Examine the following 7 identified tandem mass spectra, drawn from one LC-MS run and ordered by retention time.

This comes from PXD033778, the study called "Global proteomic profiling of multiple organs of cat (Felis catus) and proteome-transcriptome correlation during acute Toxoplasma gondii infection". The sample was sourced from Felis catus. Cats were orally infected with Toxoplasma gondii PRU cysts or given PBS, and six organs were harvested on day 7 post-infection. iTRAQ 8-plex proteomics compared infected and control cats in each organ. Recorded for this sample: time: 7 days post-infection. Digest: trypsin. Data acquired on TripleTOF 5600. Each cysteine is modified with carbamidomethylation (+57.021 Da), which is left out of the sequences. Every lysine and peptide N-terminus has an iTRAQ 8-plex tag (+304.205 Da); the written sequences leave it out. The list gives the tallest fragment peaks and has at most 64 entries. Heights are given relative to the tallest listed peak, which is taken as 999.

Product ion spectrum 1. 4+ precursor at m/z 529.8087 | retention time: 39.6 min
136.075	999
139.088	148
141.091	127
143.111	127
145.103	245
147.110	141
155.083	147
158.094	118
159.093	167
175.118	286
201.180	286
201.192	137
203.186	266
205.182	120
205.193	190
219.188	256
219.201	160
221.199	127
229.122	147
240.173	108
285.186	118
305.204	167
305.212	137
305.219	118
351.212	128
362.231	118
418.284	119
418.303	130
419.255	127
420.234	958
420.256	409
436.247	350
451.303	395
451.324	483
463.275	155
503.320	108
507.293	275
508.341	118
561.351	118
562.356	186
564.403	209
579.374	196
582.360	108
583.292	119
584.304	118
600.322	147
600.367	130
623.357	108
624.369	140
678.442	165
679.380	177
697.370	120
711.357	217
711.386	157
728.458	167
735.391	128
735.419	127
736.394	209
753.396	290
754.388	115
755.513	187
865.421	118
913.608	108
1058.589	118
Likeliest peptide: DYQPGITFIVVQK
Chance of being right: 0.99
Interpreted peaks:
136.075	999	immonium Y
139.088	148	unknown
141.091	127	unknown
143.111	127	unknown
145.103	245	unknown
147.110	141	unknown
155.083	147	unknown
158.094	118	unknown
159.093	167	unknown
175.118	286	unknown
201.180	286	unknown
201.192	137	unknown
203.186	266	unknown
205.182	120	unknown
205.193	190	unknown
219.188	256	unknown
219.201	160	unknown
221.199	127	unknown
229.122	147	unknown
240.173	108	unknown
285.186	118	unknown
305.204	167	unknown
305.212	137	cleaved tag
305.219	118	unknown
351.212	128	unknown
362.231	118	unknown
418.284	119	unknown
418.303	130	unknown
419.255	127	unknown
420.234	958	b1
420.256	409	unknown
436.247	350	unknown
451.303	395	unknown
451.324	483	y1
463.275	155	unknown
503.320	108	unknown
507.293	275	unknown
508.341	118	unknown
561.351	118	y7-NH3(2+)
562.356	186	y2-NH3
564.403	209	unknown
579.374	196	y2
582.360	108	unknown
583.292	119	b2
584.304	118	unknown
600.322	147	unknown
600.367	130	unknown
623.357	108	unknown
624.369	140	unknown
678.442	165	y3
679.380	177	unknown
697.370	120	unknown
711.357	217	b3
711.386	157	unknown
728.458	167	unknown
735.391	128	unknown
735.419	127	unknown
736.394	209	unknown
753.396	290	unknown
754.388	115	unknown
755.513	187	unknown
865.421	118	b5
913.608	108	unknown
1058.589	118	unknown

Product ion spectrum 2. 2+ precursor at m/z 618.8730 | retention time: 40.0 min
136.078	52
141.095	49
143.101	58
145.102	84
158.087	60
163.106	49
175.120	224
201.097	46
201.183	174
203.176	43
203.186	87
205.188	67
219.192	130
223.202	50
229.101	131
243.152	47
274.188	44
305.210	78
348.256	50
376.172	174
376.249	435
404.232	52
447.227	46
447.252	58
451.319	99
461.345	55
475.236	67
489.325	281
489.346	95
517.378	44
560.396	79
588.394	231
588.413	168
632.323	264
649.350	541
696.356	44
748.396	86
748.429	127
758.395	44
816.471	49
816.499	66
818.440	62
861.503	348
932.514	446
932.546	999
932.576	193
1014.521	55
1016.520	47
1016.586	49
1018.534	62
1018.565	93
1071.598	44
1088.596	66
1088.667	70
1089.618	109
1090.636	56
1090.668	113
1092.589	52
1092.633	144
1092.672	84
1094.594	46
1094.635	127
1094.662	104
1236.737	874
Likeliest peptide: ALVPMFVR
Chance of being right: 0.99
Interpreted peaks:
136.078	52	unknown
141.095	49	unknown
143.101	58	unknown
145.102	84	unknown
158.087	60	unknown
163.106	49	unknown
175.120	224	y1
201.097	46	unknown
201.183	174	unknown
203.176	43	unknown
203.186	87	unknown
205.188	67	unknown
219.192	130	unknown
223.202	50	unknown
229.101	131	unknown
243.152	47	unknown
274.188	44	y2
305.210	78	unknown
348.256	50	a1
376.172	174	int PMF
376.249	435	b1
404.232	52	y3-NH3
447.227	46	unknown
447.252	58	unknown
451.319	99	unknown
461.345	55	a2
475.236	67	int VPMF
489.325	281	b2
489.346	95	unknown
517.378	44	unknown
560.396	79	unknown
588.394	231	b3
588.413	168	unknown
632.323	264	y5-NH3
649.350	541	y5
696.356	44	unknown
748.396	86	unknown
748.429	127	y6
758.395	44	unknown
816.471	49	unknown
816.499	66	b5
818.440	62	unknown
861.503	348	y7
932.514	446	unknown
932.546	999	unknown
932.576	193	unknown
1014.521	55	unknown
1016.520	47	unknown
1016.586	49	unknown
1018.534	62	unknown
1018.565	93	unknown
1071.598	44	unknown
1088.596	66	unknown
1088.667	70	unknown
1089.618	109	unknown
1090.636	56	unknown
1090.668	113	unknown
1092.589	52	unknown
1092.633	144	unknown
1092.672	84	unknown
1094.594	46	unknown
1094.635	127	unknown
1094.662	104	unknown
1236.737	874	unknown

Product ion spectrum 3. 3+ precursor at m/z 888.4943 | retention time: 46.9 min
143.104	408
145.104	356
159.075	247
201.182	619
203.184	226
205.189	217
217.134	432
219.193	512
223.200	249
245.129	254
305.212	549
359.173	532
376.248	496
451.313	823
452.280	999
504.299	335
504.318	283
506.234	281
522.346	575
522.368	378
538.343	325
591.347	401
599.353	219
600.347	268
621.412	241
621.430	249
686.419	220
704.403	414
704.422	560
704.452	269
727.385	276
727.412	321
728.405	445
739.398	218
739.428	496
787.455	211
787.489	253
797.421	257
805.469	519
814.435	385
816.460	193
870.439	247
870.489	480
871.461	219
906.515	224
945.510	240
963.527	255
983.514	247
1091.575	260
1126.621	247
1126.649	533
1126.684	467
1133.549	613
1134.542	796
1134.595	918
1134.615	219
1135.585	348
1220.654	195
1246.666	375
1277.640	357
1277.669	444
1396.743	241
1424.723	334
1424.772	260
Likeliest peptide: AQSLTTGQEGFIPFNFVAK
Chance of being right: 0.99
Interpreted peaks:
143.104	408	unknown
145.104	356	unknown
159.075	247	unknown
201.182	619	unknown
203.184	226	unknown
205.189	217	unknown
217.134	432	unknown
219.193	512	unknown
223.200	249	unknown
245.129	254	unknown
305.212	549	cleaved tag
359.173	532	int PFN
376.248	496	b1
451.313	823	y1
452.280	999	unknown
504.299	335	unknown
504.318	283	b2
506.234	281	unknown
522.346	575	y2
522.368	378	unknown
538.343	325	unknown
591.347	401	b3
599.353	219	unknown
600.347	268	unknown
621.412	241	unknown
621.430	249	y3
686.419	220	b4-H2O
704.403	414	unknown
704.422	560	b4
704.452	269	unknown
727.385	276	unknown
727.412	321	unknown
728.405	445	unknown
739.398	218	unknown
739.428	496	unknown
787.455	211	b5-H2O
787.489	253	unknown
797.421	257	unknown
805.469	519	b5
814.435	385	unknown
816.460	193	unknown
870.439	247	unknown
870.489	480	y13-H2O(2+)
871.461	219	unknown
906.515	224	b6
945.510	240	unknown
963.527	255	b7
983.514	247	unknown
1091.575	260	unknown
1126.621	247	unknown
1126.649	533	y7
1126.684	467	unknown
1133.549	613	unknown
1134.542	796	unknown
1134.595	918	unknown
1134.615	219	unknown
1135.585	348	unknown
1220.654	195	b9
1246.666	375	unknown
1277.640	357	unknown
1277.669	444	b10
1396.743	241	unknown
1424.723	334	b11
1424.772	260	unknown

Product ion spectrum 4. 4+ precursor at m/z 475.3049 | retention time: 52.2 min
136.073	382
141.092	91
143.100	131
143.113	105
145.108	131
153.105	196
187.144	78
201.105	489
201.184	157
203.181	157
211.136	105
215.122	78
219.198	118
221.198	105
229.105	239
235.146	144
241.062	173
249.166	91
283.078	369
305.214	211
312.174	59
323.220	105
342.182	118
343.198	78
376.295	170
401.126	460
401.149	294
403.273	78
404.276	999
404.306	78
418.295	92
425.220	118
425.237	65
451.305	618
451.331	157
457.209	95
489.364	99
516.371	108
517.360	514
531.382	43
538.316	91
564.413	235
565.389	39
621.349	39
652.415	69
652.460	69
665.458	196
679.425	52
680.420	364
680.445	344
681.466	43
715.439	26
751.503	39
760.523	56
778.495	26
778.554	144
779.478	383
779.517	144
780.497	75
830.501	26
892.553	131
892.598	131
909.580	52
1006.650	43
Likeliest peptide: VIYVLPMLTIK
Chance of being right: 0.99
Interpreted peaks:
136.073	382	immonium Y
141.092	91	unknown
143.100	131	unknown
143.113	105	unknown
145.108	131	unknown
153.105	196	unknown
187.144	78	unknown
201.105	489	unknown
201.184	157	unknown
203.181	157	unknown
211.136	105	unknown
215.122	78	unknown
219.198	118	unknown
221.198	105	unknown
229.105	239	unknown
235.146	144	unknown
241.062	173	unknown
249.166	91	unknown
283.078	369	unknown
305.214	211	cleaved tag
312.174	59	unknown
323.220	105	unknown
342.182	118	unknown
343.198	78	unknown
376.295	170	a1
401.126	460	unknown
401.149	294	unknown
403.273	78	unknown
404.276	999	b1
404.306	78	unknown
418.295	92	unknown
425.220	118	unknown
425.237	65	unknown
451.305	618	unknown
451.331	157	unknown
457.209	95	unknown
489.364	99	a2
516.371	108	unknown
517.360	514	b2
531.382	43	unknown
538.316	91	unknown
564.413	235	y2
565.389	39	unknown
621.349	39	unknown
652.415	69	unknown
652.460	69	unknown
665.458	196	y3
679.425	52	unknown
680.420	364	b3
680.445	344	unknown
681.466	43	unknown
715.439	26	unknown
751.503	39	a4
760.523	56	y4-H2O
778.495	26	unknown
778.554	144	y4
779.478	383	unknown
779.517	144	b4
780.497	75	unknown
830.501	26	unknown
892.553	131	y5-NH3
892.598	131	b5
909.580	52	y5
1006.650	43	y6

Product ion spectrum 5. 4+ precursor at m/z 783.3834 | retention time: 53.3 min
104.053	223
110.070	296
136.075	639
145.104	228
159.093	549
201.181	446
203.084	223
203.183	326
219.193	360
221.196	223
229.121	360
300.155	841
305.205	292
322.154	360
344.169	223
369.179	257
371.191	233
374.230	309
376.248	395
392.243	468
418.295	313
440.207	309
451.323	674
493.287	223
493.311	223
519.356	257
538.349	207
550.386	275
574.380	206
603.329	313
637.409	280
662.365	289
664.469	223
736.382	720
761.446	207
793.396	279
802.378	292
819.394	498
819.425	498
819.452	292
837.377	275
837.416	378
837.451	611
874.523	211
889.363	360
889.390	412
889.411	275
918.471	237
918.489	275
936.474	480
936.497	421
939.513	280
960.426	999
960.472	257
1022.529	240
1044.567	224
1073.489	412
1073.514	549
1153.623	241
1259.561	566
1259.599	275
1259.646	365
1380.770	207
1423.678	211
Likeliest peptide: STQDTVMALDALSAYWIASHTMEER
Chance of being right: 0.90
Interpreted peaks:
104.053	223	immonium M
110.070	296	immonium H
136.075	639	immonium Y
145.104	228	unknown
159.093	549	immonium W
201.181	446	unknown
203.084	223	unknown
203.183	326	unknown
219.193	360	unknown
221.196	223	unknown
229.121	360	unknown
300.155	841	int ALD
305.205	292	unknown
322.154	360	unknown
344.169	223	unknown
369.179	257	unknown
371.191	233	unknown
374.230	309	unknown
376.248	395	unknown
392.243	468	b1
418.295	313	unknown
440.207	309	unknown
451.323	674	unknown
493.287	223	b2
493.311	223	unknown
519.356	257	unknown
538.349	207	unknown
550.386	275	unknown
574.380	206	unknown
603.329	313	unknown
637.409	280	unknown
662.365	289	unknown
664.469	223	unknown
736.382	720	b4
761.446	207	unknown
793.396	279	unknown
802.378	292	unknown
819.394	498	unknown
819.425	498	b5-H2O
819.452	292	unknown
837.377	275	unknown
837.416	378	b5
837.451	611	unknown
874.523	211	unknown
889.363	360	unknown
889.390	412	y7
889.411	275	unknown
918.471	237	unknown
918.489	275	b6-H2O
936.474	480	unknown
936.497	421	b6
939.513	280	unknown
960.426	999	y8
960.472	257	unknown
1022.529	240	unknown
1044.567	224	unknown
1073.489	412	unknown
1073.514	549	y9
1153.623	241	unknown
1259.561	566	unknown
1259.599	275	y10
1259.646	365	unknown
1380.770	207	unknown
1423.678	211	unknown

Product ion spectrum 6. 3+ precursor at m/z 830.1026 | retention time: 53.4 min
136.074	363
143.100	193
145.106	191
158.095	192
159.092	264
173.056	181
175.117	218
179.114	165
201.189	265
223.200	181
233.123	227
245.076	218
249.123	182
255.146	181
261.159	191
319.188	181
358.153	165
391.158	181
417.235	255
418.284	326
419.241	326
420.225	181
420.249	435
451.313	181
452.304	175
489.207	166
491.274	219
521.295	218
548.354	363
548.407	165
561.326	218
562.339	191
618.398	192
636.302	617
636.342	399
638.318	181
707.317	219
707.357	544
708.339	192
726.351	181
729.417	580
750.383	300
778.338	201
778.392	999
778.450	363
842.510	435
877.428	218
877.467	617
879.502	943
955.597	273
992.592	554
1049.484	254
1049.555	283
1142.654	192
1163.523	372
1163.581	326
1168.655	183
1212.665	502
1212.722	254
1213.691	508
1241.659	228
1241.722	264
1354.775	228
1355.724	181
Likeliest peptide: DTDAAVGDNIGYITFVLFPR
Chance of being right: 0.99
Interpreted peaks:
136.074	363	immonium Y
143.100	193	unknown
145.106	191	unknown
158.095	192	y1-NH3
159.092	264	unknown
173.056	181	unknown
175.117	218	y1
179.114	165	unknown
201.189	265	unknown
223.200	181	unknown
233.123	227	unknown
245.076	218	unknown
249.123	182	unknown
255.146	181	y2-NH3
261.159	191	unknown
319.188	181	unknown
358.153	165	unknown
391.158	181	unknown
417.235	255	unknown
418.284	326	unknown
419.241	326	y3
420.225	181	unknown
420.249	435	unknown
451.313	181	unknown
452.304	175	unknown
489.207	166	unknown
491.274	219	unknown
521.295	218	b2
548.354	363	unknown
548.407	165	unknown
561.326	218	unknown
562.339	191	unknown
618.398	192	unknown
636.302	617	b3
636.342	399	unknown
638.318	181	unknown
707.317	219	unknown
707.357	544	b4
708.339	192	unknown
726.351	181	unknown
729.417	580	unknown
750.383	300	unknown
778.338	201	unknown
778.392	999	b5
778.450	363	y6
842.510	435	unknown
877.428	218	unknown
877.467	617	b6
879.502	943	y7
955.597	273	unknown
992.592	554	y8
1049.484	254	unknown
1049.555	283	unknown
1142.654	192	unknown
1163.523	372	unknown
1163.581	326	unknown
1168.655	183	unknown
1212.665	502	y10
1212.722	254	unknown
1213.691	508	unknown
1241.659	228	unknown
1241.722	264	unknown
1354.775	228	unknown
1355.724	181	unknown

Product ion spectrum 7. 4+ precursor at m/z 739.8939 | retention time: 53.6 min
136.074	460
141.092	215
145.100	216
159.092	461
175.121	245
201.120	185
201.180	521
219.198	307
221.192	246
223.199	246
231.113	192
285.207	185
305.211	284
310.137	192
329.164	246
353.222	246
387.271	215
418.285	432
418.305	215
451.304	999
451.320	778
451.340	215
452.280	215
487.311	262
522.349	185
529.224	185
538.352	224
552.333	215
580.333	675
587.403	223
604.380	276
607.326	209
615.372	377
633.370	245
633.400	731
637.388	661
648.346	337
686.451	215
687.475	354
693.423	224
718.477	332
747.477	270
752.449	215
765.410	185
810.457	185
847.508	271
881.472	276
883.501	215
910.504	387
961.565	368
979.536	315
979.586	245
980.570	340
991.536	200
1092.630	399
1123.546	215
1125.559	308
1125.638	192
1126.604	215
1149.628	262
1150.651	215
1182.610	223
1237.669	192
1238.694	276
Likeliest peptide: ISQLTNMGPTELLIEMEDWK
Chance of being right: 0.90
Interpreted peaks:
136.074	460	unknown
141.092	215	unknown
145.100	216	unknown
159.092	461	immonium W
175.121	245	unknown
201.120	185	unknown
201.180	521	unknown
219.198	307	unknown
221.192	246	unknown
223.199	246	unknown
231.113	192	unknown
285.207	185	unknown
305.211	284	cleaved tag
310.137	192	unknown
329.164	246	unknown
353.222	246	unknown
387.271	215	unknown
418.285	432	unknown
418.305	215	unknown
451.304	999	unknown
451.320	778	y1
451.340	215	unknown
452.280	215	unknown
487.311	262	unknown
522.349	185	unknown
529.224	185	unknown
538.352	224	unknown
552.333	215	unknown
580.333	675	unknown
587.403	223	unknown
604.380	276	unknown
607.326	209	unknown
615.372	377	b3-H2O
633.370	245	unknown
633.400	731	unknown
637.388	661	unknown
648.346	337	unknown
686.451	215	unknown
687.475	354	unknown
693.423	224	unknown
718.477	332	unknown
747.477	270	unknown
752.449	215	unknown
765.410	185	unknown
810.457	185	unknown
847.508	271	unknown
881.472	276	y4
883.501	215	unknown
910.504	387	unknown
961.565	368	b6
979.536	315	unknown
979.586	245	unknown
980.570	340	unknown
991.536	200	unknown
1092.630	399	unknown
1123.546	215	y6-H2O
1125.559	308	unknown
1125.638	192	unknown
1126.604	215	unknown
1149.628	262	b8
1150.651	215	unknown
1182.610	223	unknown
1237.669	192	unknown
1238.694	276	unknown